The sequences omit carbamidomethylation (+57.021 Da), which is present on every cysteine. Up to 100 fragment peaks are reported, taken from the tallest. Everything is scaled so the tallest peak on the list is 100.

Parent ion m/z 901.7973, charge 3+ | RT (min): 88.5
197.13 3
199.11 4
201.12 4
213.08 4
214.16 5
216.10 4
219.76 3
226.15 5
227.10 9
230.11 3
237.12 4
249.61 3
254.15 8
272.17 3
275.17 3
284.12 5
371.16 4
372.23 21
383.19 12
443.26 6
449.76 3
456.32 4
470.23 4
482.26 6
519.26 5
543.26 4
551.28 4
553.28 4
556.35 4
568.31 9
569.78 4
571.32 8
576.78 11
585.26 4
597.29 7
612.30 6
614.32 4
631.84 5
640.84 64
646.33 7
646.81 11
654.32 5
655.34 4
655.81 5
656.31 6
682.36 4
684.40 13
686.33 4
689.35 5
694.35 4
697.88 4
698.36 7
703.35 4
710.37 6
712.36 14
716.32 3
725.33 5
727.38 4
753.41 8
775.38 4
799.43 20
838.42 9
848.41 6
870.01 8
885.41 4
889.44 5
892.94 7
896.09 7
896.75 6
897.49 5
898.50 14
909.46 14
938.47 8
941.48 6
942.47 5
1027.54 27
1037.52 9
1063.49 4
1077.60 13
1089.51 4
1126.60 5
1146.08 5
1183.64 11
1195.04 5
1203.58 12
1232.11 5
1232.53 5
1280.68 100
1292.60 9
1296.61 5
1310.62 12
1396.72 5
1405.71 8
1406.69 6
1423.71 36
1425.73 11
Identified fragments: y3+ +GAK 275.17, y4+ +P 372.23, y5+ +A 443.26, y6+ +Q 571.32, y7+ +I 684.40, y8+ +D 799.43, y9+ +V 898.50, y9++ 449.76, y10+ +E 1027.54, y11+ +V 1126.60, y12+ +G 1183.64, y13+ +P 1280.68, y13++ 640.84, b6+ 568.31, b7+ +S 655.34, b8+ +G 712.36, b10+ +PE 938.47, b11+ +V 1037.52, b11++ 519.26, b12++ +D 576.78, b13++ +A 612.30, b14+ +S 1310.62, b14++ 655.81, b15+ +L 1423.71, y2-NH3+ 201.12, y13-H2O++ 631.84, b6-NH3+ 551.28, b8-H2O+ 694.35, b14-H2O+ 1292.60, b14-H2O++ 646.81, b15-H2O+ 1405.71, b15-NH3+ 1406.69, b15-H2O++ 703.35, int. PE-CO 199.11, int. PK 226.15, int. PE 227.10, int. PGV 254.15, int. GPE 284.12, int. SGPE 371.16, int. GPEV 383.19, int. PGVEV 482.26, int. PGVEVD 597.29, b14++ isotope 656.31
Candidates:
1. GPKGEVSGPEVDASLPGVEVDIQAPGAK | very high
Molecular formula: C117H191N31O42
Calculated monoisotopic mass: 2702.3763 Da
Bond coverage: 19 of 27
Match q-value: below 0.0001
Source protein: Protein AHNAK2 isoform X2 (Ahnak2, A0A9J7FZR3)
Protein's organism: Cricetulus griseus
Precursor neutral mass: 2702.370 Da
Order taken from the database: G1-V6, P9-E10, G26-K28

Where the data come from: Taxon: Cricetulus griseus. Sample conditions: strain: CHO-K1 (monoclonal antibody producing); material: cells; medium: SFM-II; treatment: 37 °C (no shift). Digestion protease: trypsin. Fragmentation: HCD; instrument: Orbitrap Eclipse.